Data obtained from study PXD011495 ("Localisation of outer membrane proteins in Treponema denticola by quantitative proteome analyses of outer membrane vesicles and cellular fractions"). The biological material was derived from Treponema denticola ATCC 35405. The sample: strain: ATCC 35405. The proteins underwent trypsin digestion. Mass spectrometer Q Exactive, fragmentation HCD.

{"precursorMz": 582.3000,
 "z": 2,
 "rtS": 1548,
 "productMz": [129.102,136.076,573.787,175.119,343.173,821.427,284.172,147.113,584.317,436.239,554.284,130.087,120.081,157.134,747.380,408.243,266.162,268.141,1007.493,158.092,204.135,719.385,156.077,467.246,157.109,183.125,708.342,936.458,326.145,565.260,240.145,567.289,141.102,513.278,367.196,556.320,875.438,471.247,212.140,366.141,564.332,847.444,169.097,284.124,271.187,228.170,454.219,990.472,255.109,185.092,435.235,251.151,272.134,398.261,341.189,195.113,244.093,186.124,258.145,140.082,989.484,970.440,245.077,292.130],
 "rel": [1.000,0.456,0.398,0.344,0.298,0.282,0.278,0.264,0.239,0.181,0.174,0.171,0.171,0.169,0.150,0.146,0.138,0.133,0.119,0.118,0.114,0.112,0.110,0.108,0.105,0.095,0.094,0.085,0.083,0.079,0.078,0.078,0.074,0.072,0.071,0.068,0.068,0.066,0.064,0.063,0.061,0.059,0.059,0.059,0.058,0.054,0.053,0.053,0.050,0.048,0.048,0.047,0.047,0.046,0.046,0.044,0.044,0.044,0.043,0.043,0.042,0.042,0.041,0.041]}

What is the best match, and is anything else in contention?
RADLGAYQNR (almost certain)

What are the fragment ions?
immonium Y (136.076); y1-H2O (157.109); y1-NH3 (158.092); y1 (175.119); y2-NH3 (272.134); internal GAY (292.130); b3-NH3 (326.145); b3 (343.173); b5 (513.278); a6 (556.320); b6-NH3 (567.289); p-NH3++ (573.787); b6 (584.317); y6 (708.342); a7 (719.385); b7 (747.380); y7 (821.427); a8 (847.444); b8 (875.438); y8 (936.458); b9 (989.484); y9-NH3 (990.472); y9 (1007.493)

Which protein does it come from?
Flagellin (TDE_1004, Q73NZ6), residues 214 to 223 (shared; other genes: 1).